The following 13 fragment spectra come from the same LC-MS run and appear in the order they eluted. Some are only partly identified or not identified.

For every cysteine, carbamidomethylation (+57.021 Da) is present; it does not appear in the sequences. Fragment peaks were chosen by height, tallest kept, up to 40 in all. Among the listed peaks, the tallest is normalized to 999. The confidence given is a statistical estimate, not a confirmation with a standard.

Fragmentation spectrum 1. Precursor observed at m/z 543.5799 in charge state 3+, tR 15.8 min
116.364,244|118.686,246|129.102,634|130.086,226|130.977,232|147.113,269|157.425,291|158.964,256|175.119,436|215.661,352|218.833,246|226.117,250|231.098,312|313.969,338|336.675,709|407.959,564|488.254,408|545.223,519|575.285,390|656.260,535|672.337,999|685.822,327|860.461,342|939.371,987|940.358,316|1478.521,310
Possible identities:
* EEGSRDPADPSQQGR (90%)
Fragment matches:
116.364,244 none|118.686,246 none|129.102,634 none|130.086,226 none|130.977,232 none|147.113,269 none|157.425,291 none|158.964,256 none|175.119,436 y1|215.661,352 none|218.833,246 none|226.117,250 none|231.098,312 a2|313.969,338 none|336.675,709 y6²⁺|407.959,564 none|488.254,408 y4|545.223,519 none|575.285,390 y5|656.260,535 b6-H2O|672.337,999 y6|685.822,327 y13²⁺|860.461,342 none|939.371,987 b9-H2O|940.358,316 b9-NH3|1478.521,310 none

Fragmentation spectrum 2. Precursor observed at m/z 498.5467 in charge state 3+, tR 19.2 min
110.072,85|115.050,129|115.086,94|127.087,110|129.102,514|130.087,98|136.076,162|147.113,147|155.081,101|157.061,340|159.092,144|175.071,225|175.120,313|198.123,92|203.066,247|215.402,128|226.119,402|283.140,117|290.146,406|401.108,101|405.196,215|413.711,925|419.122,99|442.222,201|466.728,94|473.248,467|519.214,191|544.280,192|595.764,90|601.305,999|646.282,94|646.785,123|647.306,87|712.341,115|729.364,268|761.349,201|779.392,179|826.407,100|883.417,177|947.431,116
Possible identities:
* SDTNEWNKNDDR (99%)
Fragment matches:
110.072,85 none|115.050,129 none|115.086,94 none|127.087,110 none|129.102,514 none|130.087,98 none|136.076,162 none|147.113,147 none|155.081,101 none|157.061,340 none|159.092,144 immonium W|175.071,225 a2|175.120,313 y1|198.123,92 none|203.066,247 b2|215.402,128 none|226.119,402 none|283.140,117 none|290.146,406 y2|401.108,101 none|405.196,215 none|413.711,925 none|419.122,99 none|442.222,201 none|466.728,94 none|473.248,467 none|519.214,191 y4|544.280,192 none|595.764,90 y9²⁺|601.305,999 none|646.282,94 y10²⁺|646.785,123 y10²⁺+i|647.306,87 y5|712.341,115 none|729.364,268 none|761.349,201 y6|779.392,179 none|826.407,100 none|883.417,177 none|947.431,116 y7

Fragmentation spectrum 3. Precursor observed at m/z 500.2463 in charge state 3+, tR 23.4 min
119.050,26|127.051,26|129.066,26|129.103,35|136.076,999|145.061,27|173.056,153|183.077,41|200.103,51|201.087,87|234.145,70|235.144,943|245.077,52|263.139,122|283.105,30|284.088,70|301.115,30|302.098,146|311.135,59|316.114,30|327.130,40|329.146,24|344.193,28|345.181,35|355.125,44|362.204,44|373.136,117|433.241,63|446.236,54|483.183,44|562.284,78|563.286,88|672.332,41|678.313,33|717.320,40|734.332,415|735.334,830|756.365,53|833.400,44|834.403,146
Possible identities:
* RVGPSSGDAPEPSSR (60%)
Fragment matches:
119.050,26 none|127.051,26 none|129.066,26 none|129.103,35 none|136.076,999 none|145.061,27 none|173.056,153 none|183.077,41 none|200.103,51 none|201.087,87 none|234.145,70 none|235.144,943 none|245.077,52 none|263.139,122 none|283.105,30 none|284.088,70 none|301.115,30 none|302.098,146 none|311.135,59 none|316.114,30 none|327.130,40 none|329.146,24 none|344.193,28 none|345.181,35 none|355.125,44 none|362.204,44 none|373.136,117 none|433.241,63 none|446.236,54 y4|483.183,44 none|562.284,78 none|563.286,88 none|672.332,41 y6|678.313,33 none|717.320,40 none|734.332,415 none|735.334,830 none|756.365,53 b8|833.400,44 none|834.403,146 none

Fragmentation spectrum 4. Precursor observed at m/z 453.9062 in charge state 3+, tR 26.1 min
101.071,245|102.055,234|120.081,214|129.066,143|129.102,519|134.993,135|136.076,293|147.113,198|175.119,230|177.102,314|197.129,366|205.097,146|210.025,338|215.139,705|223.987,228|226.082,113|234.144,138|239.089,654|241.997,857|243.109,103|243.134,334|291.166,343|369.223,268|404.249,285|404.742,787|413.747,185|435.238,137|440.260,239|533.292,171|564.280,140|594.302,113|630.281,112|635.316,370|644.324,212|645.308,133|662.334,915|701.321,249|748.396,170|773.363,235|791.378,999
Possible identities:
* QLQNQLAECKK (90%)
Fragment matches:
101.071,245 a1|102.055,234 immonium E|120.081,214 none|129.066,143 none|129.102,519 y1-H2O|134.993,135 none|136.076,293 none|147.113,198 y1|175.119,230 none|177.102,314 none|197.129,366 none|205.097,146 none|210.025,338 none|215.139,705 none|223.987,228 none|226.082,113 none|234.144,138 none|239.089,654 none|241.997,857 none|243.109,103 none|243.134,334 none|291.166,343 none|369.223,268 none|404.249,285 none|404.742,787 none|413.747,185 none|435.238,137 y3|440.260,239 none|533.292,171 none|564.280,140 y4|594.302,113 b5-H2O|630.281,112 none|635.316,370 y5|644.324,212 none|645.308,133 none|662.334,915 none|701.321,249 none|748.396,170 y6|773.363,235 none|791.378,999 none

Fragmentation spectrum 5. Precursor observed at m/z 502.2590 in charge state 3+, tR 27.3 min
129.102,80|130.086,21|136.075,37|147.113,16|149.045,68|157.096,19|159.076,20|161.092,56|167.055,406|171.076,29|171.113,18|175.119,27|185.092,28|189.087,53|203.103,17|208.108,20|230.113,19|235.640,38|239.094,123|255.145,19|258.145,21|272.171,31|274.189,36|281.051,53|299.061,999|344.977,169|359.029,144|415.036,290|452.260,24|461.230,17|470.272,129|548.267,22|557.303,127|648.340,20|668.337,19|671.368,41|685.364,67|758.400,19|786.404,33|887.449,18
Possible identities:
* TSTTGVATTQSPTPR (99%)
Fragment matches:
129.102,80 none|130.086,21 none|136.075,37 none|147.113,16 none|149.045,68 none|157.096,19 none|159.076,20 none|161.092,56 a2|167.055,406 none|171.076,29 b2-H2O|171.113,18 none|175.119,27 y1|185.092,28 none|189.087,53 b2|203.103,17 none|208.108,20 none|230.113,19 none|235.640,38 y4²⁺|239.094,123 none|255.145,19 y2-NH3|258.145,21 none|272.171,31 y2|274.189,36 none|281.051,53 none|299.061,999 none|344.977,169 none|359.029,144 none|415.036,290 none|452.260,24 y4-H2O|461.230,17 none|470.272,129 y4|548.267,22 none|557.303,127 y5|648.340,20 none|668.337,19 y6-NH3|671.368,41 none|685.364,67 y6|758.400,19 none|786.404,33 y7|887.449,18 y8

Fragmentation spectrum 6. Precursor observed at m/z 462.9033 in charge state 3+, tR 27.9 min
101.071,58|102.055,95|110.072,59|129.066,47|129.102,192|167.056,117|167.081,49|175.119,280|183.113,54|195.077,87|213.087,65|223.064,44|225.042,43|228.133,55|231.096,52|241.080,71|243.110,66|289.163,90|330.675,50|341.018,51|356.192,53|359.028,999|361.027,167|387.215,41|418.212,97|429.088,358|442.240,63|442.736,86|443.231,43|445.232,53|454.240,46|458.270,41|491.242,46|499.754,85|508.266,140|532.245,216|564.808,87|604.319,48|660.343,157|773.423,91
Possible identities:
* EELNQLKNENR (99%)
Fragment matches:
101.071,58 immonium Q|102.055,95 a1|110.072,59 none|129.066,47 none|129.102,192 none|167.056,117 none|167.081,49 none|175.119,280 y1|183.113,54 none|195.077,87 none|213.087,65 none|223.064,44 none|225.042,43 none|228.133,55 none|231.096,52 a2|241.080,71 b2-H2O|243.110,66 none|289.163,90 y2|330.675,50 y5²⁺|341.018,51 none|356.192,53 internal LNQ|359.028,999 none|361.027,167 none|387.215,41 y6²⁺|418.212,97 none|429.088,358 none|442.240,63 y7-H2O²⁺|442.736,86 y7-NH3²⁺|443.231,43 none|445.232,53 none|454.240,46 none|458.270,41 none|491.242,46 none|499.754,85 y8-NH3²⁺|508.266,140 y8²⁺|532.245,216 y4|564.808,87 y9²⁺|604.319,48 none|660.343,157 y5|773.423,91 y6

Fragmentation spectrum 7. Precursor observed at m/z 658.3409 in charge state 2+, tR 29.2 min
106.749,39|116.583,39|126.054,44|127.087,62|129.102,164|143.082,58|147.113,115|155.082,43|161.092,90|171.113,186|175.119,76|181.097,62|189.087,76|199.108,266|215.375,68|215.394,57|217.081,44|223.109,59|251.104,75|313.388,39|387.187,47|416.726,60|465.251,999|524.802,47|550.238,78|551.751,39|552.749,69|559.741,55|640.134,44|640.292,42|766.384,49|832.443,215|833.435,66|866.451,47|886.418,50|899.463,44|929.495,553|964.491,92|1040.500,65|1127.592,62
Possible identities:
* TSPTPPESATTVK (90%)
Fragment matches:
106.749,39 none|116.583,39 none|126.054,44 none|127.087,62 none|129.102,164 y1-H2O|143.082,58 none|147.113,115 y1|155.082,43 none|161.092,90 a2|171.113,186 internal PT-CO|175.119,76 none|181.097,62 internal PT-H2O|189.087,76 b2|199.108,266 internal PT|215.375,68 none|215.394,57 none|217.081,44 internal ES|223.109,59 none|251.104,75 none|313.388,39 none|387.187,47 b4|416.726,60 y8²⁺|465.251,999 y9²⁺|524.802,47 none|550.238,78 none|551.751,39 none|552.749,69 none|559.741,55 none|640.134,44 none|640.292,42 none|766.384,49 none|832.443,215 y8|833.435,66 none|866.451,47 none|886.418,50 none|899.463,44 none|929.495,553 y9|964.491,92 none|1040.500,65 none|1127.592,62 y11

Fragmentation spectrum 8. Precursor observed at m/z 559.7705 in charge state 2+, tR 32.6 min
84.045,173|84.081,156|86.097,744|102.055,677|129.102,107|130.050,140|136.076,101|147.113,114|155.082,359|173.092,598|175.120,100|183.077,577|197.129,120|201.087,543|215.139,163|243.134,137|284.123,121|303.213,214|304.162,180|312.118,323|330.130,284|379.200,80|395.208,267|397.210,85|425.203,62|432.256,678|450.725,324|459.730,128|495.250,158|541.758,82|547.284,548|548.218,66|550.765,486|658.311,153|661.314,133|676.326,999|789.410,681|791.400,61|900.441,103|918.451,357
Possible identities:
* EAEKVEEER (99%)
Fragment matches:
84.045,173 immonium E-H2O|84.081,156 immonium K-NH3|86.097,744 none|102.055,677 a1|129.102,107 none|130.050,140 none|136.076,101 none|147.113,114 none|155.082,359 none|173.092,598 a2|175.120,100 y1|183.077,577 b2-H2O|197.129,120 none|201.087,543 b2|215.139,163 none|243.134,137 none|284.123,121 none|303.213,214 none|304.162,180 y2|312.118,323 b3-H2O|330.130,284 b3|379.200,80 none|395.208,267 y6²⁺|397.210,85 none|425.203,62 none|432.256,678 none|450.725,324 y7-H2O²⁺|459.730,128 y7²⁺|495.250,158 y8²⁺|541.758,82 none|547.284,548 none|548.218,66 none|550.765,486 precursor-H2O²⁺|658.311,153 none|661.314,133 y5|676.326,999 none|789.410,681 y6|791.400,61 none|900.441,103 y7-H2O|918.451,357 y7

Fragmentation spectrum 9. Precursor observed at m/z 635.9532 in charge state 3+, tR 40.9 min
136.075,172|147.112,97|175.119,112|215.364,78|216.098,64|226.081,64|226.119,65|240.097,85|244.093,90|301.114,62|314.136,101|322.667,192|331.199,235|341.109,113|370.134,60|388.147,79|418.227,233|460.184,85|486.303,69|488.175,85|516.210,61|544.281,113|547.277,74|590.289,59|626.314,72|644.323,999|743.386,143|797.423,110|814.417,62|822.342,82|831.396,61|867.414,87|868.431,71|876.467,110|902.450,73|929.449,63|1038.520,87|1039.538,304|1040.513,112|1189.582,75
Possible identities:
* ENDFAQSGQDAVPESPSK (99%)
Fragment matches:
136.075,172 none|147.112,97 y1|175.119,112 none|215.364,78 none|216.098,64 a2|226.081,64 b2-H2O|226.119,65 none|240.097,85 none|244.093,90 b2|301.114,62 internal GQD|314.136,101 internal PES|322.667,192 y6²⁺|331.199,235 y3|341.109,113 b3-H2O|370.134,60 none|388.147,79 internal SGQD|418.227,233 y4|460.184,85 none|486.303,69 none|488.175,85 b4-H2O|516.210,61 none|544.281,113 none|547.277,74 y5|590.289,59 none|626.314,72 y6-H2O|644.323,999 y6|743.386,143 y7|797.423,110 none|814.417,62 y8|822.342,82 none|831.396,61 none|867.414,87 none|868.431,71 none|876.467,110 none|902.450,73 none|929.449,63 y9|1038.520,87 none|1039.538,304 none|1040.513,112 none|1189.582,75 none

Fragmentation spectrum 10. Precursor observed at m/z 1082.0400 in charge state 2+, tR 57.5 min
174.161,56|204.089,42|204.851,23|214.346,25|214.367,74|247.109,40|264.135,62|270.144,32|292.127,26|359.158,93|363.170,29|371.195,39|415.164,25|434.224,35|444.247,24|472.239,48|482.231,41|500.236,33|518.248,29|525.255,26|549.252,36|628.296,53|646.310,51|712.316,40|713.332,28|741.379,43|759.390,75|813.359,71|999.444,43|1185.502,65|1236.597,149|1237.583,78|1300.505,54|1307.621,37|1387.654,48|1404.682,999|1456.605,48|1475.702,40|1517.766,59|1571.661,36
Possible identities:
* SSITEQIPAPAQNTFSASSAR (90%)
Fragment matches:
174.161,56 none|204.089,42 none|204.851,23 none|214.346,25 none|214.367,74 none|247.109,40 none|264.135,62 none|270.144,32 b3-H2O|292.127,26 none|359.158,93 internal TEQ|363.170,29 none|371.195,39 b4-H2O|415.164,25 none|434.224,35 none|444.247,24 none|472.239,48 internal ITEQ|482.231,41 none|500.236,33 b5-H2O|518.248,29 b5|525.255,26 none|549.252,36 none|628.296,53 b6-H2O|646.310,51 b6|712.316,40 none|713.332,28 none|741.379,43 b7-H2O|759.390,75 b7|813.359,71 none|999.444,43 none|1185.502,65 none|1236.597,149 y12|1237.583,78 none|1300.505,54 none|1307.621,37 y13|1387.654,48 y14-NH3|1404.682,999 y14|1456.605,48 none|1475.702,40 none|1517.766,59 y15|1571.661,36 none

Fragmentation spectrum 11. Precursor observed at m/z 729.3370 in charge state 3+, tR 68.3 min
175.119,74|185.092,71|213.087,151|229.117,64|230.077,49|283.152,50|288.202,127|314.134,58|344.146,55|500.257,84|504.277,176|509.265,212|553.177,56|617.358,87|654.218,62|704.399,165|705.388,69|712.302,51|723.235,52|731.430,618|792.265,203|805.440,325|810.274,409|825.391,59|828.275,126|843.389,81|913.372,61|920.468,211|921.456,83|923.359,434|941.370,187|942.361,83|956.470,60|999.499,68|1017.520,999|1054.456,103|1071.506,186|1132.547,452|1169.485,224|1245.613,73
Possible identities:
* AQGHGLCGICDGDAANDLTLK (50%)
* AQGHGLCGCIDGDAANDLTLK (5%)
Fragment matches (top candidate):
175.119,74 none|185.092,71 none|213.087,151 none|229.117,64 none|230.077,49 none|283.152,50 none|288.202,127 none|314.134,58 none|344.146,55 none|500.257,84 y10-H2O²⁺|504.277,176 none|509.265,212 y10²⁺|553.177,56 none|617.358,87 none|654.218,62 none|704.399,165 none|705.388,69 none|712.302,51 none|723.235,52 none|731.430,618 none|792.265,203 none|805.440,325 none|810.274,409 none|825.391,59 none|828.275,126 none|843.389,81 none|913.372,61 none|920.468,211 none|921.456,83 none|923.359,434 none|941.370,187 none|942.361,83 none|956.470,60 none|999.499,68 y10-H2O|1017.520,999 y10|1054.456,103 b10|1071.506,186 none|1132.547,452 y11|1169.485,224 b11|1245.613,73 none

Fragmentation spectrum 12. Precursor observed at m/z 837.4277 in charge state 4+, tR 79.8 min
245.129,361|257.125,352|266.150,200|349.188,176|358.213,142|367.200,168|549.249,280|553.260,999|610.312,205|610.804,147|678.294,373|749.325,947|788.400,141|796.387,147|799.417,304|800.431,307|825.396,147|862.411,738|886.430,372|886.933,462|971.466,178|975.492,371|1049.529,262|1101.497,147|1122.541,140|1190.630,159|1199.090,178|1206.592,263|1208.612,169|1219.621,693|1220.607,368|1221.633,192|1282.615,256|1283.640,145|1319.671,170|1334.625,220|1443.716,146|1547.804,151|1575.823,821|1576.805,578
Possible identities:
* AGQLDAEAAGLREPPVPPATADPFLLAESDEAK (90%)
Fragment matches:
245.129,361 internal PF|257.125,352 b3|266.150,200 internal PPA|349.188,176 none|358.213,142 internal PFL|367.200,168 none|549.249,280 y5|553.260,999 internal PPATAD|610.312,205 y11²⁺|610.804,147 none|678.294,373 y6|749.325,947 y7|788.400,141 b16²⁺|796.387,147 none|799.417,304 none|800.431,307 none|825.396,147 none|862.411,738 y8|886.430,372 y17²⁺|886.933,462 y17²⁺+i|971.466,178 none|975.492,371 y9|1049.529,262 none|1101.497,147 none|1122.541,140 y10|1190.630,159 none|1199.090,178 none|1206.592,263 none|1208.612,169 none|1219.621,693 y11|1220.607,368 none|1221.633,192 none|1282.615,256 b13|1283.640,145 none|1319.671,170 none|1334.625,220 y12|1443.716,146 none|1547.804,151 a16|1575.823,821 b16|1576.805,578 none

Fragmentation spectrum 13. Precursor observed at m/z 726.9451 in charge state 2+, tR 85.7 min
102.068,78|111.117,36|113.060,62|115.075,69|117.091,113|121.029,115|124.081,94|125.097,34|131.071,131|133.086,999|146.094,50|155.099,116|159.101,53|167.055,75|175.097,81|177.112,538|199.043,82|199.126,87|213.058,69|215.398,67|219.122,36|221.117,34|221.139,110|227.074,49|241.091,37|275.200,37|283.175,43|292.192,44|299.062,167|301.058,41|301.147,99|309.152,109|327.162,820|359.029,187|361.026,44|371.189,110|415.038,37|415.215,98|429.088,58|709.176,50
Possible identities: unidentified

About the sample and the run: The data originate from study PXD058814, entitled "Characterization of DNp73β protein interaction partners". Biological source: Homo sapiens. The study characterises the protein interaction partners of the p73 isoform DNp73beta. Saos-2 osteosarcoma cells were transduced with adenoviral vectors expressing DNp73beta, and co-immunoprecipitates were analysed by LC-MS/MS against control pull-downs, in two separate measurement batches. Co-IP eluted from Sepharose beads in SDS/DTT; reduction, alkylation, SP3 bead clean-up and overnight trypsin digestion; peptides separated on Ultimate 3000 nanoLC and analysed by data-dependent acquisition on Q Exactive instruments. Conditions of this sample: strain: Saos-2; material: cells; extract: co-immunoprecipitate. The protein sample was treated with trypsin for digestion. Recorded with HCD fragmentation (instrument: Q Exactive HF).